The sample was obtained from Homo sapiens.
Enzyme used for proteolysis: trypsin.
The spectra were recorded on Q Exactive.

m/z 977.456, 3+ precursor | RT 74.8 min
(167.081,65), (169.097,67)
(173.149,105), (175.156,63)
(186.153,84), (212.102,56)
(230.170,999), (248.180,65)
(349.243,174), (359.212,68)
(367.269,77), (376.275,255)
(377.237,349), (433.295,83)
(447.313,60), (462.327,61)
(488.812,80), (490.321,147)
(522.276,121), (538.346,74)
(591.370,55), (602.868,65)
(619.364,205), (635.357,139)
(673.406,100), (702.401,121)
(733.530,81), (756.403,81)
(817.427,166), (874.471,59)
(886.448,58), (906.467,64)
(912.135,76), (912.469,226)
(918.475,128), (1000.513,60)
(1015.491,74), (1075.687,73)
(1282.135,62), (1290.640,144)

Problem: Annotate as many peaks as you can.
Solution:
- 376.275: y_1 +K[TMT6plex]
- 733.530: y_2 +K[TMT6plex]
- 367.269: y_2²⁺
- 488.812: y_4²⁺ +NE
- 1075.687: y_5 +V
- 538.346: y_5²⁺
- 602.868: y_6²⁺ +E
- 377.237: b_1 +[TMT6plex]-F
- 490.321: b_2 +L
- 619.364: b_3 +E
- 702.401: b_4-H3PO4
- 817.427: b_5-H3PO4
- 349.243: a_1
- 462.327: a_2
- 591.370: a_3
- 230.170: intact tag

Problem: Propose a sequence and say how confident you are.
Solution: [TMT6plex]-FLET[Phospho]DS[Phospho]EEEQEEVNEK[TMT6plex]K[TMT6plex]
Probability: 0.99
Alternative assignments: none found